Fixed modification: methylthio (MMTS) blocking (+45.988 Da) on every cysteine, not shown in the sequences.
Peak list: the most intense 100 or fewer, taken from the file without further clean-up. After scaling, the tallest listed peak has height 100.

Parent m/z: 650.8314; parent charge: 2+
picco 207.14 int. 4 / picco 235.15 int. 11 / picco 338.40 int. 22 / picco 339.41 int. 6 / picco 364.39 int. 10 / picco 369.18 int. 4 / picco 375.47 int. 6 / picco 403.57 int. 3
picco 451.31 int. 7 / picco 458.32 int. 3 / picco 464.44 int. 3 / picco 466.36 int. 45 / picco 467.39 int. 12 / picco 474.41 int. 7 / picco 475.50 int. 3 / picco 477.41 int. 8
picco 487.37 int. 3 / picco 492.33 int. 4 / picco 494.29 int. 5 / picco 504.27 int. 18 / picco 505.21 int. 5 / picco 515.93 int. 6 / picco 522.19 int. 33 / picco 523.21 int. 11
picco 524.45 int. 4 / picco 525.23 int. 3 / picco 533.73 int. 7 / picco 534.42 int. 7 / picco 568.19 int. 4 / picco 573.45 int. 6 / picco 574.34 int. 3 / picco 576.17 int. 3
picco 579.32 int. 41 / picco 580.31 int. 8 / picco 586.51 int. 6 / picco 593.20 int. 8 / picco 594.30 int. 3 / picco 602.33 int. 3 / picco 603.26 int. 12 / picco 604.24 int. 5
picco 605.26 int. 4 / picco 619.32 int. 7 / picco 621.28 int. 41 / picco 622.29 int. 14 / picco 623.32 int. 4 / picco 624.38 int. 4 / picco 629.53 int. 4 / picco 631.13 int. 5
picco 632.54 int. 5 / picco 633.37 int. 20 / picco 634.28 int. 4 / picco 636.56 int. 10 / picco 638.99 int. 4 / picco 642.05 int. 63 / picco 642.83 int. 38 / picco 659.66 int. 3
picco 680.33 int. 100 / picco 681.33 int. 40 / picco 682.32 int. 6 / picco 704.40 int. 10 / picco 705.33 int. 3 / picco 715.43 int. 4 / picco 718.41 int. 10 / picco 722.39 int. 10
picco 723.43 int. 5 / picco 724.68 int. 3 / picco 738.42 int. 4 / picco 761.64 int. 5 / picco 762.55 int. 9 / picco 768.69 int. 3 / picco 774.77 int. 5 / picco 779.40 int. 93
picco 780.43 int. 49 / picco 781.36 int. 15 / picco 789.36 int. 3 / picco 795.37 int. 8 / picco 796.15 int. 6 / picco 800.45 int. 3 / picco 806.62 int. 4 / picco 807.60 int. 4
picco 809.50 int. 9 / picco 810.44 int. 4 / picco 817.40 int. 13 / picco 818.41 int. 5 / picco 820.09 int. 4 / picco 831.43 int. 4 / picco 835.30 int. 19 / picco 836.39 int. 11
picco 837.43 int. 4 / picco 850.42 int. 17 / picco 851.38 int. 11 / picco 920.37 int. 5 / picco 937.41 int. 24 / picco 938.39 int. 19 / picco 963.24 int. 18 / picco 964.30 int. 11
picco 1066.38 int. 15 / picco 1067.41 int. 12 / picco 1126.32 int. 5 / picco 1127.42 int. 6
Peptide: YAESAVTLQYR
Assignment confidence: confident, 99%
Competing matches: none in contention
Chemical formula: C58H89N15O19; Theoretical neutral mass: 1299.6459 Da; Error: +1.8 ppm; Backbone bonds with an ion: 7 of 10; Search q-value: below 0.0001; Protein: SH3 domain-containing protein (BEMITA_LOCUS9220, A0A9P0AFJ1); Protein's organism: Bemisia tabaci; Measured neutral mass: 1299.648 Da; Stretches of unproven order: Y1-A2, Q9-R11
Labelled peaks:
m/z 466.36: y3
m/z 579.32: y4
m/z 680.33: y5
m/z 779.40: y6
m/z 850.42: y7
m/z 937.41: y8
m/z 1066.38: y9
m/z 235.15: b2
m/z 522.19: b5
m/z 621.28: b6
m/z 722.39: b7
m/z 835.30: b8
m/z 603.26: b6-H2O
m/z 817.40: b8-H2O
m/z 207.14: a2
m/z 642.05: precursor-H2O++
m/z 467.39: y3 13C
m/z 523.21: b5 13C
m/z 580.31: y4 13C
m/z 604.24: b6-H2O 13C
m/z 622.29: b6 13C
m/z 681.33: y5 13C
m/z 723.43: b7 13C
m/z 780.43: y6 13C
m/z 818.41: b8-H2O 13C
m/z 836.39: b8 13C
m/z 851.38: y7 13C
m/z 1067.41: y9 13C

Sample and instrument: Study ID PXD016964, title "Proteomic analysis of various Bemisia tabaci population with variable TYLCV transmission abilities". The sample derives from Bemisia tabaci. Sample conditions: material: whole adult insects; medium: cotton seedlings. The protease here was trypsin. The measurements were made on LTQ Orbitrap Velos. Low-resolution MS/MS; allow 0.5 m/z on fragment masses.